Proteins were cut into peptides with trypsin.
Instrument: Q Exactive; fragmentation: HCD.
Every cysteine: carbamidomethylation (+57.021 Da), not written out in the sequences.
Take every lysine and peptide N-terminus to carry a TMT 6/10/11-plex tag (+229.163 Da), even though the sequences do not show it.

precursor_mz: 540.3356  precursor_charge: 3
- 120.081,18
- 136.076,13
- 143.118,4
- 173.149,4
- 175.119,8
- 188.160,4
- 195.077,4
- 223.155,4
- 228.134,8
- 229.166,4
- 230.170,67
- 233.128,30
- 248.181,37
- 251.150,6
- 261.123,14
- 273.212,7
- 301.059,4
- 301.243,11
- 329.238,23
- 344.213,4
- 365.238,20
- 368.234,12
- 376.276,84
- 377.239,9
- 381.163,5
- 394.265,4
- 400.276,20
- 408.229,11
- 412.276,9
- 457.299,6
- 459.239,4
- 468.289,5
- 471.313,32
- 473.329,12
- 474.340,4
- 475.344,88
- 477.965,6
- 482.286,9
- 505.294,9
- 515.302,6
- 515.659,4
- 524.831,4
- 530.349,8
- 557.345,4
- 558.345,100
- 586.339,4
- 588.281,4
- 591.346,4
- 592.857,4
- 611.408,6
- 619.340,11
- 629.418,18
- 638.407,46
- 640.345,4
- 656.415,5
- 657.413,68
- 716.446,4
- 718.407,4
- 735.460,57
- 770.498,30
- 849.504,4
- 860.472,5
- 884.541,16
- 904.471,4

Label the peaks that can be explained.
136.08: Y immonium | 228.13: LN internal | 230.17: intact tag | 233.13: PY-CO internal | 261.12: PY internal | 301.24: a1 | 329.24: b1 | 368.23: y4++ | 376.28: y1 | 400.28: b2 | 471.31: b3 | 475.34: y2 | 530.35: a4 | 558.35: b4 | 629.42: a5 | 638.41: y3 | 657.41: b5 | 735.46: y4 | 770.50: b6 | 849.50: y5 | 884.54: b7

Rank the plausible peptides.
VAASVLNPYVK
How sure: 99%

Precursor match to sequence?
-0.6 ppm, based on a calculated m/z of 540.3359.